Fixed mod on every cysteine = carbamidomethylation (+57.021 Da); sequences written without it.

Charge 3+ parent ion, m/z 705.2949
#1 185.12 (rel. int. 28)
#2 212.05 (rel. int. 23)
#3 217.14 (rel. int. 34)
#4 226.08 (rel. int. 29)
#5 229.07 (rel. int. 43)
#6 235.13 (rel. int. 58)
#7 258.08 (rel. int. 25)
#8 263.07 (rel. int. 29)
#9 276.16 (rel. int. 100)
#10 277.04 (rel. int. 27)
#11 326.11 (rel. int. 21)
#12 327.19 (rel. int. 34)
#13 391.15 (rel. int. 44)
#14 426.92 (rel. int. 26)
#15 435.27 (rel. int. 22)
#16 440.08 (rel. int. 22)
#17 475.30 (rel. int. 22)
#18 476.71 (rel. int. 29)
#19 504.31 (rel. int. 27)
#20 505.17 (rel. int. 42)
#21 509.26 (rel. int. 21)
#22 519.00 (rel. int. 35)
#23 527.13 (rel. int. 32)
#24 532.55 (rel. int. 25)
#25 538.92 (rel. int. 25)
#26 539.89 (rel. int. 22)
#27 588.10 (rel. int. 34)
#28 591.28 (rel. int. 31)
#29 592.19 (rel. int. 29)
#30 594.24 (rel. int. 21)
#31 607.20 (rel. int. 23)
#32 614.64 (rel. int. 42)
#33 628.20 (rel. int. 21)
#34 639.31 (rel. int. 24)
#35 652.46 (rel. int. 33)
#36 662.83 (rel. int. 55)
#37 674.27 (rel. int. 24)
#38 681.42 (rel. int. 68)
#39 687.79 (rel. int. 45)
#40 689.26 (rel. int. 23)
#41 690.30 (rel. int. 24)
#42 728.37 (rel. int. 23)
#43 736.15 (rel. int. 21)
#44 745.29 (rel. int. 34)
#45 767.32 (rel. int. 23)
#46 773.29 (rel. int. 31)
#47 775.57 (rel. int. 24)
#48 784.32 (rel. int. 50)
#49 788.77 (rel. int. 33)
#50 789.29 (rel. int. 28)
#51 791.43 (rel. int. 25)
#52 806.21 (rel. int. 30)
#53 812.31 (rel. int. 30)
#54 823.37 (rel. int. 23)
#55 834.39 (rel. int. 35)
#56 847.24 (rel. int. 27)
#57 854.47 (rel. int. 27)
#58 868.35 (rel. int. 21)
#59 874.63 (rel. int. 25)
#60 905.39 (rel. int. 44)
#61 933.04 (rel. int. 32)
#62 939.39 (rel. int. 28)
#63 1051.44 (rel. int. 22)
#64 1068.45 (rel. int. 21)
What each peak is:
276.16  y2
235.13  a2
391.15  y3
834.39  y7
588.10  b5
591.28  y5
806.21  b14++
263.07  b2
504.31  y4
532.55  y9++
690.30  y12++
1051.44  b9
475.30  y8++
Putative IDs:
1) DFPNNFNSDNDENSLDTR (99%)
Modified residues: none; Molecular formula: C86H124N26O37; Matched intensity: 24%; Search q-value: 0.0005; From protein: Hemolysin-type calcium-binding region (Tery_3467, Q10YW6); Neutral mass: 2112.863 Da

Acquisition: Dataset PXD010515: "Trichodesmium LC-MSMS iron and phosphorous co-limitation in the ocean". The sample comes from Trichodesmium erythraeum IMS101. Recorded for this sample: strain: IMS101. Peptides were produced with trypsin as the protease. The instrument in this experiment was Orbitrap Fusion. The fragment scans are low resolution (about ±0.5 m/z).